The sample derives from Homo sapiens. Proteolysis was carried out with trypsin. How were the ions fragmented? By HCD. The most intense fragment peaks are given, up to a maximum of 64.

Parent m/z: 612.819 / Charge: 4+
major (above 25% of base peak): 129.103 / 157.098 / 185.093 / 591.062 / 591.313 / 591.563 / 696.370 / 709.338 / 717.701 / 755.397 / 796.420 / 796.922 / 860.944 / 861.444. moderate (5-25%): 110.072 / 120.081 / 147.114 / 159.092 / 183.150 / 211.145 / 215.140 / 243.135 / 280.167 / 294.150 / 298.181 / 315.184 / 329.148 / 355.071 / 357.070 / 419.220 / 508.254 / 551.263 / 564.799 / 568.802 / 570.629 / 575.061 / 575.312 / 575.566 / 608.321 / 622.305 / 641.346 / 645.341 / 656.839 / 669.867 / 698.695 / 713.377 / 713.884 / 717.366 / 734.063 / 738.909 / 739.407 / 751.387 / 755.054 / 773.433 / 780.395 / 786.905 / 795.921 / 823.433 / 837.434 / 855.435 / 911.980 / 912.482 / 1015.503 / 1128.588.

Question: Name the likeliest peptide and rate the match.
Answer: SPLGGDVLHAHLDIWKSAAWM(ox)K [secure]

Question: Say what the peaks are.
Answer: 110.072 is imm(H), 129.103 is y1-H2O, 147.114 is y1, 157.098 is a2, 159.092 is imm(W), 183.150 is internal-PL-CO, 185.093 is b2, 211.145 is internal-PL, 280.167 is b3-H2O, 294.150 is y2, 298.181 is b3, 315.184 is internal-WK, 329.148 is internal-GGDV, 419.220 is y7^2, 551.263 is y4, 568.802 is y9^2, 570.629 is y14^3, 591.062 is y21^4, 591.313 is y21^4 M+1, 591.563 is y21^4 M+2, 608.321 is y15^3, 622.305 is y5, 641.346 is y16^3, 645.341 is y6-CH4SO, 656.839 is b13^2, 698.695 is y18^3, 709.338 is y6, 713.377 is b14^2, 713.884 is b14^2 M+1, 717.701 is y19^3, 739.407 is b8, 751.387 is y12^2, 755.397 is y20^3, 773.433 is y7-CH4SO, 786.905 is y13^2, 823.433 is y14-CH4SO^2, 837.434 is y7, 855.435 is y14^2, 911.980 is y15^2, 912.482 is y15^2 M+1